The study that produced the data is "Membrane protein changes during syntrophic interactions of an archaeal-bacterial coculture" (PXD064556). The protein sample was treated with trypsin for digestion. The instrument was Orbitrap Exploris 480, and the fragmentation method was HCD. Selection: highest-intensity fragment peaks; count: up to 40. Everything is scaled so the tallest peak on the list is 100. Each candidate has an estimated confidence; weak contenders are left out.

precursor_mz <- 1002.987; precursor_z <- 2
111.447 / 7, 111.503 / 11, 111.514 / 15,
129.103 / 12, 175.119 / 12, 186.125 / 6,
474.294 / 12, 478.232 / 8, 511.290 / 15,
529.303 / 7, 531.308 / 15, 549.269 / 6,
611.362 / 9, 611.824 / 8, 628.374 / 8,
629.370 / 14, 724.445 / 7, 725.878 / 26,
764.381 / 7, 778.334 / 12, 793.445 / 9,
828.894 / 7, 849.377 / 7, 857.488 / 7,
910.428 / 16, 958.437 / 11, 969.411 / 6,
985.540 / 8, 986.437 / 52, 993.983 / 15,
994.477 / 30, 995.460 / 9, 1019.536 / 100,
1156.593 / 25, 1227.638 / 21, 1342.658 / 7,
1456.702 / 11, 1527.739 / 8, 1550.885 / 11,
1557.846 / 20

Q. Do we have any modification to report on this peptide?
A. No reportable modification.

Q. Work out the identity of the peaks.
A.
175.12 → y1 +R
531.31 → y4 +GWL
793.45 → y6 +YV
1019.54 → y8 +PE
1156.59 → y9 +H
1227.64 → y10 +A
1342.66 → y11 +D
1456.70 → y12 +N
1527.74 → y13 +A
764.38 → y13²⁺
828.89 → y14²⁺ +E
910.43 → y15²⁺ +Y
186.13 → b2 +GK
478.23 → b4 +YE
549.27 → b5 +A
778.33 → b7 +ND
849.38 → b8 +A
986.44 → b9 +H
969.41 → b9-NH3
958.44 → a9
993.98 → precursor-H2O²⁺
994.48 → precursor-NH3²⁺

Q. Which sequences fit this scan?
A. {"GKYEANDAHPEYVGWLR": "99%"}

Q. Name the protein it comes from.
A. M18 family aminopeptidase (DVU_2884, Q727H1, Nitratidesulfovibrio vulgaris), residues 379 to 395.

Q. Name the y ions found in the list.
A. y1, y4, y6, y8, y9, y10, y11, y12, y13, y14 and y15.

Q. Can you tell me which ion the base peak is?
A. For m/z 1019.536, the assignment is y8: the last 8 residues (PEYVGWLR), charge 1+.